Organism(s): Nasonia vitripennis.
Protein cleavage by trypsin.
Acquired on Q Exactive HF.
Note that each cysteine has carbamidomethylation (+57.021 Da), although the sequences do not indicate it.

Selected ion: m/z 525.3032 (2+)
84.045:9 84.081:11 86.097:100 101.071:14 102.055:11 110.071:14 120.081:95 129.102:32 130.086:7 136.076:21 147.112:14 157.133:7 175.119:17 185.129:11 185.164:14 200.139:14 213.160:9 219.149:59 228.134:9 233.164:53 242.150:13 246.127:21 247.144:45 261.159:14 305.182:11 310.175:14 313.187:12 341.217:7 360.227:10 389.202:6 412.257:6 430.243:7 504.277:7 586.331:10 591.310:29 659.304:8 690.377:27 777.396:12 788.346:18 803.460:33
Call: VFLVSAQTGK
Probability correct: 99%
PTMs: none; Molecular formula: C48H80N12O14; Precursor error: +0.1 ppm; Explained intensity: 71%; Backbone bonds with an ion: 6 of 9; Precursor neutral mass: 1048.592 Da
Peak assignments: 84.045 [Q-NH3 immonium], 84.081 [K-NH3 immonium], 86.097 [L/I immonium], 101.071 [Q immonium], 120.081 [F immonium], 129.102 [y1-H2O], 130.086 [y1-NH3], 147.112 [y1], 185.164 [internal LV-CO], 213.160 [internal LV], 219.149 [a2], 233.164 [internal FL-CO], 247.144 [b2], 261.159 [internal FL], 305.182 [y3], 360.227 [b3], 504.277 [y5], 591.310 [y6], 690.377 [y7], 803.460 [y8]